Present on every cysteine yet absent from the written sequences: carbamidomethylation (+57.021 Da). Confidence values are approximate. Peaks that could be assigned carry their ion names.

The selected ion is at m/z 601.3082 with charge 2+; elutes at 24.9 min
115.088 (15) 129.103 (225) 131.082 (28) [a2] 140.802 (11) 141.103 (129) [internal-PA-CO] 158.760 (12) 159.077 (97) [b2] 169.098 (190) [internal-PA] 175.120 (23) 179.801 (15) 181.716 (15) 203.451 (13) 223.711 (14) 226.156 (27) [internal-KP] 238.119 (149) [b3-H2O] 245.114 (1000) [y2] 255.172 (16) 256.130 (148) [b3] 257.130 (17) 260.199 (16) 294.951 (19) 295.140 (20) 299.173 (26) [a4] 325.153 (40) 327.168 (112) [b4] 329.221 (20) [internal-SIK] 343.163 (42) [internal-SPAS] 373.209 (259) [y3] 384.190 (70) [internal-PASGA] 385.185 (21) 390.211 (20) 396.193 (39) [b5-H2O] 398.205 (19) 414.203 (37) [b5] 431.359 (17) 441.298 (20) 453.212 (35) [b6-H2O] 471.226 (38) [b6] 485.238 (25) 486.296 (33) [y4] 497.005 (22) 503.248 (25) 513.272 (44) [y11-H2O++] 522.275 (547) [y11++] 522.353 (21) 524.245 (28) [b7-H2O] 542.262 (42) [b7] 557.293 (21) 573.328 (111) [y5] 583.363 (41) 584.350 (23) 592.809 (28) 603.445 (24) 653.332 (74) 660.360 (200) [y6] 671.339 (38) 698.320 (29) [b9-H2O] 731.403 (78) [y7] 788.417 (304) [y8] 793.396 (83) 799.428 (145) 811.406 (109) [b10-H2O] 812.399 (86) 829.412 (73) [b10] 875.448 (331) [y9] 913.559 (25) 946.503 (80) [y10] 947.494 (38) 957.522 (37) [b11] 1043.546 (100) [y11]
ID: ASPASGASSIKPE, high
Elemental formula: C50H84N14O20
Monoisotopic mass: 1200.5986 Da
Intensity explained: 78%
Bonds covered: 10 of 12
Protein: Epithelial sodium channel subunit delta (SCNN1D, P51172)

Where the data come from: In terms of species, the sample is from Homo sapiens. Fragmentation technique: HCD.